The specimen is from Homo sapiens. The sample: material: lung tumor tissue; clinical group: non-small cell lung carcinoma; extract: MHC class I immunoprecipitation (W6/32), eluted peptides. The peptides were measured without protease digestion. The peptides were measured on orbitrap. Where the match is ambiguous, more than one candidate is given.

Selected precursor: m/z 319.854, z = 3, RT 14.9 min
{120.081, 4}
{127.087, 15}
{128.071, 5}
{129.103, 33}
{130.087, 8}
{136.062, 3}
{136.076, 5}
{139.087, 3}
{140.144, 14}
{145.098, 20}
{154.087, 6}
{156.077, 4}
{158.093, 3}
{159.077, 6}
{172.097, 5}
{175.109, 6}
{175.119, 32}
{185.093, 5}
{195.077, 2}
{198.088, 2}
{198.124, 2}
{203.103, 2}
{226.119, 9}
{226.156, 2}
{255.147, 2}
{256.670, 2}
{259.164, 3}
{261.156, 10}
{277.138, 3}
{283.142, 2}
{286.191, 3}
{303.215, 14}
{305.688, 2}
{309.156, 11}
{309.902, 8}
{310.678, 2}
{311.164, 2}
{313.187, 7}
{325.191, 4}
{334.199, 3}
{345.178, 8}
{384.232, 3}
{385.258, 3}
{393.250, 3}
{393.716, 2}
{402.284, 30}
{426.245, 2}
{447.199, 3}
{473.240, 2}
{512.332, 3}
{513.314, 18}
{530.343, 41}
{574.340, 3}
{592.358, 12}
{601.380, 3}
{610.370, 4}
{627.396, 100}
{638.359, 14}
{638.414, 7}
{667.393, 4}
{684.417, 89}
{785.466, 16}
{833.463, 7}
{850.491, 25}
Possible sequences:
- ATTGPQVKR (confident)
Molecular formula: C40H72N14O13; Calculated monoisotopic mass: 956.5403 Da; Matched intensity: 62%; Protein: Zinc finger CCCH domain-containing protein 18 (ZC3H18, Q86VM9); Protein's organism: Homo sapiens; Residues whose order the peaks leave open: A1-T2
Fragment annotation:
627.396,y5
684.417,y6
530.343,y4
175.119,y1
402.284,y3
145.098,a2
513.314,y4-NH3
785.466,y7
303.215,y2
226.119,internal PQ
159.077,internal TG
175.109,internal TT-CO
185.093,internal TT-H2O
610.370,y5-NH3
667.393,y6-NH3
384.232,y7-H2O 2+
158.093,y1-NH3
286.191,y2-NH3
512.332,y4-H2O
385.258,y3-NH3
334.199,y6-NH3 2+
283.142,internal GPQ
305.688,y5-NH3 2+
203.103,internal TT
198.124,internal PQ-CO